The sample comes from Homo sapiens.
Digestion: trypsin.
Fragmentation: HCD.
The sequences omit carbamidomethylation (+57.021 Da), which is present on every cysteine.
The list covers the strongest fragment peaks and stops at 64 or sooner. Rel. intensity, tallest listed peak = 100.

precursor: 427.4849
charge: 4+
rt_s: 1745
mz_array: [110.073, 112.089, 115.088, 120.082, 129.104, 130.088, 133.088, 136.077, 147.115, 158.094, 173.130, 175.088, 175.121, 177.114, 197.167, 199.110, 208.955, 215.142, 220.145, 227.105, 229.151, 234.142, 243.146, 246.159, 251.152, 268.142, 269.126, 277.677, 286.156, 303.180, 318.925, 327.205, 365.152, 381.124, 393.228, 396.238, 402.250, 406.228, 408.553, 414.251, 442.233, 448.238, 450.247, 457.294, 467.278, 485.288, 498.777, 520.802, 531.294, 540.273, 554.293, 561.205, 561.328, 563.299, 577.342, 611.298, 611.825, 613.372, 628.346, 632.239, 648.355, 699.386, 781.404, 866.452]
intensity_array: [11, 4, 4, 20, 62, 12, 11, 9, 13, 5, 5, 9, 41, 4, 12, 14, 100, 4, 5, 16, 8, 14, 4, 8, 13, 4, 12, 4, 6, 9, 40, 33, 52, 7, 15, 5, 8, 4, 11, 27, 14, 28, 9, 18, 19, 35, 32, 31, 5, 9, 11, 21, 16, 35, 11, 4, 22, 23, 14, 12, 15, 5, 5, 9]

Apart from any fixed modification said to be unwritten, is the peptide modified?
No, there is none to report.

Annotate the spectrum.
m/z 175.12: y1
m/z 246.16: y2
m/z 393.23: y3
m/z 442.23: y7++
m/z 498.78: y8++
m/z 563.30: y9++
m/z 611.83: y10++
m/z 286.16: b2
m/z 414.25: b3
m/z 485.29: b4
m/z 243.15: b4++
m/z 158.09: y1-NH3
m/z 554.29: y9-H2O++
m/z 268.14: b2-H2O
m/z 269.13: b2-NH3
m/z 396.24: b3-H2O
m/z 467.28: b4-H2O
m/z 234.14: b4-H2O++
m/z 457.29: a4
m/z 112.09: immonium R-NH3
m/z 120.08: immonium F
m/z 136.08: immonium Y

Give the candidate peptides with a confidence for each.
- ERKAPEINRGYFAR	0.99

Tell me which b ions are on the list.
b2, b3 and b4.

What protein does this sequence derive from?
Leucine carboxyl methyltransferase 1 (LCMT1, Q9UIC8), residues 60 to 73.

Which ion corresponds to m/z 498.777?
What appears at m/z 498.777 is y8++, namely the last 8 residues (INRGYFAR), charge 2+.

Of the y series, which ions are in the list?
y1, y2, y3, y7, y8, y9 and y10.